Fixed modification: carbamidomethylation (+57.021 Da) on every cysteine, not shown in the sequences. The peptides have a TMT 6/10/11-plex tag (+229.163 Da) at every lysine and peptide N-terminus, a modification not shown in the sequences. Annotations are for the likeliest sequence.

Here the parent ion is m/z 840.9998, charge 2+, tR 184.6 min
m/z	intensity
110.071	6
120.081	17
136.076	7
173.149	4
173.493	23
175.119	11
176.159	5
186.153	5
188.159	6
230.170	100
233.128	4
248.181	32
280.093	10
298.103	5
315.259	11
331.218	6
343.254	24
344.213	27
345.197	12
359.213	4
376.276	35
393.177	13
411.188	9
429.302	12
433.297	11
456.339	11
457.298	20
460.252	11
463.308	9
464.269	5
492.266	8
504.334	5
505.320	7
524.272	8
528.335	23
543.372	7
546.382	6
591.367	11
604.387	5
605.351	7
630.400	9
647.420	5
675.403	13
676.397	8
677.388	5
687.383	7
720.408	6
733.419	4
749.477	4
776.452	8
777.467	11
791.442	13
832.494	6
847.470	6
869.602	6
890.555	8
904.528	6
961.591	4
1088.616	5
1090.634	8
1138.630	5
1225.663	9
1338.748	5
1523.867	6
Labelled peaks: 376.276 (y1 +K); 504.334 (y2 +Q); 591.367 (y3 +S); 720.408 (y4 +E); 791.442 (y5 +A); 904.528 (y6 +L); 1138.630 (y8 +SF); 1225.663 (y9 +S); 1338.748 (y10 +L); 343.254 (b1 +L); 456.339 (b2 +L); 543.372 (b3 +S); 630.400 (b4 +S); 777.467 (b5 +F); 890.555 (b6 +L); 961.591 (b7 +A); 1090.634 (b8 +E); 315.259 (a1); 749.477 (a5); 832.494 (prec-NH3++); 120.081 (immonium F); 230.170 (whole tag)
Peptide candidates:
1. LLSSFLAESQK (0.99)
Elemental formula: C71[13C]8H131N15[15N]2O22 | Calculated mass: 1679.9864 Da | Error: -0.8 ppm | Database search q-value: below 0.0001 | Species: Sus scrofa | Order taken from the database: none

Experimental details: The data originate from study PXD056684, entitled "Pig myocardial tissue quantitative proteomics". Sampled organism(s): Sus scrofa domesticus. The sample: strain: Large White; material: myocardial tissue. The digesting enzyme was trypsin. Spectra from Orbitrap Fusion, fragmentation method HCD.